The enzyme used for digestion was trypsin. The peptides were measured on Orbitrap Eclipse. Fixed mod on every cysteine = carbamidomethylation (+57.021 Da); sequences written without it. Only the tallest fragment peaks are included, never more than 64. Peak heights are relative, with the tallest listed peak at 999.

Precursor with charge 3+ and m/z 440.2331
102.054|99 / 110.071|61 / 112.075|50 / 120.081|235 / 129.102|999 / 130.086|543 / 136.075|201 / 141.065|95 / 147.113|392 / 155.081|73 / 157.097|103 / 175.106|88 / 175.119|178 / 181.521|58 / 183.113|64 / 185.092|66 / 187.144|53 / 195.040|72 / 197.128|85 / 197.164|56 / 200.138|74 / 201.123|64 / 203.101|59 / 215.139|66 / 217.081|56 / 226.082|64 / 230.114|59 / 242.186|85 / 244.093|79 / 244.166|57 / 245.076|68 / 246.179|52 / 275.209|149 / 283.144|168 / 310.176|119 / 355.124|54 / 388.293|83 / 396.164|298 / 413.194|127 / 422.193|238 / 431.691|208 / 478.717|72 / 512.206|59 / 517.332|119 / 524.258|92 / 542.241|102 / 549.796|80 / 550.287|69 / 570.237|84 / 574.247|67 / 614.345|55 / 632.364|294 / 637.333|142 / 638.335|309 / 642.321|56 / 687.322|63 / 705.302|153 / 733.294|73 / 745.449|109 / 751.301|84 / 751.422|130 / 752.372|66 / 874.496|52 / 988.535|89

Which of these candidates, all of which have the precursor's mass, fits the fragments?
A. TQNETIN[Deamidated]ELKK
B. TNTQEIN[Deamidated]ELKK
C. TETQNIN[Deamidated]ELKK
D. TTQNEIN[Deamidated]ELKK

Chosen: D (TTQNEIN[Deamidated]ELKK). b and y ions that find a matching peak: 9 for A, 9 for B, 8 for C and 11 for D.

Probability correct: 0.99
Peak identities: y1 147.113, y2 275.209, y3 388.293, y4 517.332, y5 632.364, y6 745.449, y7 874.496, y8 988.535, b2 203.101, b5 574.247, b6 687.322, y1-H2O 129.102, y1-NH3 130.086, y5-H2O 614.345, y9-H2O^2+ 549.796, y9-NH3^2+ 550.287, b2-H2O 185.092, a2 175.106, Imm-E 102.054